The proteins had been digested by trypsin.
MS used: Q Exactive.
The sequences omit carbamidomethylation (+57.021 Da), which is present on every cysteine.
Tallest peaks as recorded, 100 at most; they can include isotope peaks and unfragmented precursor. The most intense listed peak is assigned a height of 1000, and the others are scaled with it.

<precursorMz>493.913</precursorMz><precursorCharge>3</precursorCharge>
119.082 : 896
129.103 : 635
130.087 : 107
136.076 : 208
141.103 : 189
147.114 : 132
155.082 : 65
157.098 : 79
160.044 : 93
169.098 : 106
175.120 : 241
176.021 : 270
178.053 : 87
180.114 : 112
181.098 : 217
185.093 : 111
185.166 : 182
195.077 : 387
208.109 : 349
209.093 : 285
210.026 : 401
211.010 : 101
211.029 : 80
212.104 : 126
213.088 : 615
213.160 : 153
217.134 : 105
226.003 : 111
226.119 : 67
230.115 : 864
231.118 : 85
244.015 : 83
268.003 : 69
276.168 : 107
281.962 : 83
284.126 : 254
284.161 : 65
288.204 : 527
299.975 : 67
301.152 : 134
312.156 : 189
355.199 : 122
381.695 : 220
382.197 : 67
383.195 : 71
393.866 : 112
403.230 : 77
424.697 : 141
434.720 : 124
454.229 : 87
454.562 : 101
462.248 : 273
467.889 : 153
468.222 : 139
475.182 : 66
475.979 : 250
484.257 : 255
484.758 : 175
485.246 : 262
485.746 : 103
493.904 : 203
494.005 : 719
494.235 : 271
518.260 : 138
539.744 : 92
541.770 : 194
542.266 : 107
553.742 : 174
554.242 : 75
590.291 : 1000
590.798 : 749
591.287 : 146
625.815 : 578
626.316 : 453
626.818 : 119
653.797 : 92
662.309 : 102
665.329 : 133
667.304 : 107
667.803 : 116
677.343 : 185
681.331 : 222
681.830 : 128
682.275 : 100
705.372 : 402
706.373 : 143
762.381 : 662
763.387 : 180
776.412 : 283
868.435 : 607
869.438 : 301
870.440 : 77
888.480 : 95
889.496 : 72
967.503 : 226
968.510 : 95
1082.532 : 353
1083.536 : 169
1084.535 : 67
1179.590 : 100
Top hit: TQAPDVYDKWTR (confident, 99%)
Mods: none
Elemental formula: C66H98N18O21
Monoisotopic mass: 1478.7154 Da
Bonds covered: 9 of 11
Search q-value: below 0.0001
Residues the ladder does not order: T1-Q2, D8-K9
Ions assigned: 136.076: imm. Y, 175.120: y1, 212.104: b2-H2O, 213.088: b2-NH3, 230.115: b2, 231.118: b2 isotope, 276.168: y2, 284.126: b3-NH3, 301.152: b3, 312.156: PDV internal, 383.195: APDV internal, 393.866: y9^3+, 434.720: y6^2+, 462.248: y3, 484.257: y7^2+, 484.758: y7^2+ isotope, 541.770: y8^2+, 542.266: y8^2+ isotope, 590.291: y9^2+, 590.798: y9^2+ isotope, 625.815: y10^2+, 626.316: y10^2+ isotope, 626.818: y10^2+ 2nd isotope, 681.331: y11-NH3^2+, 681.830: y11-NH3^2+ isotope, 705.372: y5, 706.373: y5 isotope, 868.435: y6, 869.438: y6 isotope, 870.440: y6 2nd isotope, 967.503: y7, 968.510: y7 isotope, 1082.532: y8, 1083.536: y8 isotope, 1084.535: y8 2nd isotope, 1179.590: y9